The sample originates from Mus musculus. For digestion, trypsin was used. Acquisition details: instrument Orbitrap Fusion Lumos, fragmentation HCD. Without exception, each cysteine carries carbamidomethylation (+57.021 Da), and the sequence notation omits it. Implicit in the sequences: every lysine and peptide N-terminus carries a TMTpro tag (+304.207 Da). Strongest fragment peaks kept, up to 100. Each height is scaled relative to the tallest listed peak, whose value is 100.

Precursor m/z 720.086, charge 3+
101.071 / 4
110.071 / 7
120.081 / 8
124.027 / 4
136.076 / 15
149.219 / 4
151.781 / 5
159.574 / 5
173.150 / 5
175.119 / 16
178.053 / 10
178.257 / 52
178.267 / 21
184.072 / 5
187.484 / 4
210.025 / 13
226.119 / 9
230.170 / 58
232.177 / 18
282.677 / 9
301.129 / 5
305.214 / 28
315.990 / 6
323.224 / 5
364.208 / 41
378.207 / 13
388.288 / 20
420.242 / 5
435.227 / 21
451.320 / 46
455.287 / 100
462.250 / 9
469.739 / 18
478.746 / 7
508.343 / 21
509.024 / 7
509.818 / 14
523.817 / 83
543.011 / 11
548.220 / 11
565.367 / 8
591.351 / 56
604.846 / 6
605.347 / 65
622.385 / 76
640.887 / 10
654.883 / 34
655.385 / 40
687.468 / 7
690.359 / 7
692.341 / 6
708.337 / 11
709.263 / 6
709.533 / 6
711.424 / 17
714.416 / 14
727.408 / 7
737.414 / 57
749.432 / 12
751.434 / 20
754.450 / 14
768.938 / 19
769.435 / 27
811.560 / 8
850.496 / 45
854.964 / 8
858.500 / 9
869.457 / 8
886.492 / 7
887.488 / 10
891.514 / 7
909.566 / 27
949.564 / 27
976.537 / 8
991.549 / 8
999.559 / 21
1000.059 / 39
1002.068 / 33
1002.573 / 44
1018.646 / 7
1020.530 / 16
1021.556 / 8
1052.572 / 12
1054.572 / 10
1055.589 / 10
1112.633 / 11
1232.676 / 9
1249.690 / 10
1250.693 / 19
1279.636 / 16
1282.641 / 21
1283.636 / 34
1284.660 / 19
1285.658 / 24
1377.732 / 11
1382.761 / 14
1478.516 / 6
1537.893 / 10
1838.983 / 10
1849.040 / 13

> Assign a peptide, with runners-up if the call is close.
KGDHYVLN(+0.98)GNK (confident)

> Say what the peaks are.
451.32 -> y1, 565.37 -> y2, 622.39 -> y3, 737.41 -> y4, 850.50 -> y5, 949.56 -> y6, 1112.63 -> y7, 1249.69 -> y8, 909.57 -> b3, 455.29 -> b3 2+, 523.82 -> b4 2+, 605.35 -> b5 2+, 654.88 -> b6 2+, 711.42 -> b7 2+, 768.94 -> b8 2+, 714.42 -> precursor-NH3 3+, 110.07 -> immonium H, 136.08 -> immonium Y, 305.21 -> tag ion, 655.39 -> b6 2+ M+1, 769.44 -> b8 2+ M+1

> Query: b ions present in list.
b3, b4, b5, b6, b7 and b8.

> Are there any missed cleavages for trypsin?
1 (after K1).

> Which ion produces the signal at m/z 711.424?
You are looking at b7 2+ at m/z 711.424, which corresponds to the first 7 residues (KGDHYVL), charge 2+.